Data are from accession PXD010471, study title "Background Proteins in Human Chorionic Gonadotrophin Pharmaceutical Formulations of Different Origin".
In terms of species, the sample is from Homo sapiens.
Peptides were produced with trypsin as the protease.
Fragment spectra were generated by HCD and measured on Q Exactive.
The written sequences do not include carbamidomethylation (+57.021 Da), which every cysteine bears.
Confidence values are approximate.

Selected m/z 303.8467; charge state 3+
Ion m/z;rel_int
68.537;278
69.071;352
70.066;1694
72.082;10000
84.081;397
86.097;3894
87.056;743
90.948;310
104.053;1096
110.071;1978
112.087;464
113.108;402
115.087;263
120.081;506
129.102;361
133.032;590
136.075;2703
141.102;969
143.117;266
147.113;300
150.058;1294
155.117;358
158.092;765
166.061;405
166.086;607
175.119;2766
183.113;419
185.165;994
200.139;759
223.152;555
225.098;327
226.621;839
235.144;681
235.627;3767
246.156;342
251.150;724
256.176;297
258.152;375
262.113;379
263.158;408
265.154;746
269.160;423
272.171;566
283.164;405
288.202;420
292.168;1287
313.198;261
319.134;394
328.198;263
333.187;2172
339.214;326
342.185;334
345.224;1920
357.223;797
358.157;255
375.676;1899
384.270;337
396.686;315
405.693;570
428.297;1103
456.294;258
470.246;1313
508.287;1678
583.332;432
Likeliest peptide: NLVLHSAR 98%
Mods: none
Calculated monoisotopic mass: 908.5192 Da
Cleavages seen: 5 of 7
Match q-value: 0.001
From protein: Basement membrane-specific heparan sulfate proteoglycan core protein (HSPG2, P98160)
Residues whose order the peaks leave open: N1-V3
Fragment assignments: 72.082 Imm-V, 86.097 Imm-L/I, 235.627 y(4)²⁺, 175.119 y(1), 333.187 y(3), 110.071 Imm-H, 470.246 y(4), 292.168 y(5)²⁺, 226.621 y(4)-H2O²⁺, 158.092 y(1)-NH3, 200.139 a(2), 87.056 a(1), 251.150 int LH, 112.087 Imm-R-NH3, 583.332 y(5), 283.164 y(5)-H2O²⁺, 246.156 y(2), 225.098 int HS